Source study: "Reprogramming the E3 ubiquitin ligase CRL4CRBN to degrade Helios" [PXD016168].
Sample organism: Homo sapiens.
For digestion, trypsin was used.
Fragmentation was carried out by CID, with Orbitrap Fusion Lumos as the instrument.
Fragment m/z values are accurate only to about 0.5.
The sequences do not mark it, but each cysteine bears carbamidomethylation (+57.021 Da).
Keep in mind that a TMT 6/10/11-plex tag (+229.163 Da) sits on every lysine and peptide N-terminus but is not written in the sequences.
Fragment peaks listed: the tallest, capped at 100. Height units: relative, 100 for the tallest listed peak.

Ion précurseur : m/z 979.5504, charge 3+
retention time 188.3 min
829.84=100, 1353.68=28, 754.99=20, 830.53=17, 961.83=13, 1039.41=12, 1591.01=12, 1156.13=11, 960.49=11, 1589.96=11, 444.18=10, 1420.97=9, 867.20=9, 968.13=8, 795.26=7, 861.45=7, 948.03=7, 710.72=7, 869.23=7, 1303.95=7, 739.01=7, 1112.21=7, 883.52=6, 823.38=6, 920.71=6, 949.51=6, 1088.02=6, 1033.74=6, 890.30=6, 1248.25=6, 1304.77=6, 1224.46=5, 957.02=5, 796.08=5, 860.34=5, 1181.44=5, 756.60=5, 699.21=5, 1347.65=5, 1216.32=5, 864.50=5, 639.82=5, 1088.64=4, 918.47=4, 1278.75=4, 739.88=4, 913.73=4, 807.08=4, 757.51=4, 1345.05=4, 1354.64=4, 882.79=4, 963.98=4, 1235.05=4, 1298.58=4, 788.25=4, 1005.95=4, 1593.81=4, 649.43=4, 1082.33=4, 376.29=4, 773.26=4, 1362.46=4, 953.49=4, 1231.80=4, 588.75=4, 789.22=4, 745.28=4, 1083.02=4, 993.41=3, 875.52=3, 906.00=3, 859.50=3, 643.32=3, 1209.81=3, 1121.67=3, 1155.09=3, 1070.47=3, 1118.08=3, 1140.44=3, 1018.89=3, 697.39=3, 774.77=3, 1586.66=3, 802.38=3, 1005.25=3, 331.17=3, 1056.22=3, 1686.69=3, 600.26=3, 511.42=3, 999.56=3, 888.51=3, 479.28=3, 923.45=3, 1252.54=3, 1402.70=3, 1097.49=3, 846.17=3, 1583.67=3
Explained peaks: {"y3": 331.17, "y4": 444.18, "b3": 511.42, "y16++": 830.53, "y8": 860.34, "y18++": 923.45, "b19++": 1039.41, "y12": 1347.65, "b25++": 1353.68, "b15": 1589.96, "b15 13C": 1591.01}
First choice: APILLALVAGEAAGIMENISDDVIVGR
Match confidence: 0.90
Other contenders: none
Modifications: only the fixed ones | Molecular formula: C127[13C]4H223N32[15N]O40S | Calculated mass: 2935.6255 Da | Mass error: +1.3 ppm | Explained intensity: 17% | Backbone bonds with an ion: 8 of 26 | Taxon: Homo sapiens | Order not shown by the fragments: A1-I3, L4-A9, G10-E11, A12-I15, M16-I19, S20-V23, G26-R27